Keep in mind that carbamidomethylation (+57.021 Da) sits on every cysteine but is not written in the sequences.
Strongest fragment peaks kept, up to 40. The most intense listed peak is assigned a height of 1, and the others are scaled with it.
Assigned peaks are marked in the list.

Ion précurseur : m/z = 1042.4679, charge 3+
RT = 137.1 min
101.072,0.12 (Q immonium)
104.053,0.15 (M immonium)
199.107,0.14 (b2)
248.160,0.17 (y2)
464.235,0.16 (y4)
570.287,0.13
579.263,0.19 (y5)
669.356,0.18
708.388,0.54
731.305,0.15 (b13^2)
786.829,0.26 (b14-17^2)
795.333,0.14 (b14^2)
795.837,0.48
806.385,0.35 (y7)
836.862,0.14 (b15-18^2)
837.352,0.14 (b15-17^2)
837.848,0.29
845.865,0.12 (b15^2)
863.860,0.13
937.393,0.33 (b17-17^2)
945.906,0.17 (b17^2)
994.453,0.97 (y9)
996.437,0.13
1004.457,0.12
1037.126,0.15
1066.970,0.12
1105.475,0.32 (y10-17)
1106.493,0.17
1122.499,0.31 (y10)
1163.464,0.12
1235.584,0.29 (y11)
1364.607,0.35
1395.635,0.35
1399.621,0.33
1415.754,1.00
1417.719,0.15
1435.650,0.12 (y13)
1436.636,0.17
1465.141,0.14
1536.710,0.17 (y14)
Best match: TPMSAEMREEQGNQTAELQGMNIDSETK
P(correct): 90%
Alternative assignments: none close
Mods: none
Molecular formula: C124H205N37O51S3
Matched intensity: 49%
Precursor neutral mass: 3124.382 Da

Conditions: Sample species: Homo sapiens. Protease: trypsin. Ion dissociation was performed by HCD.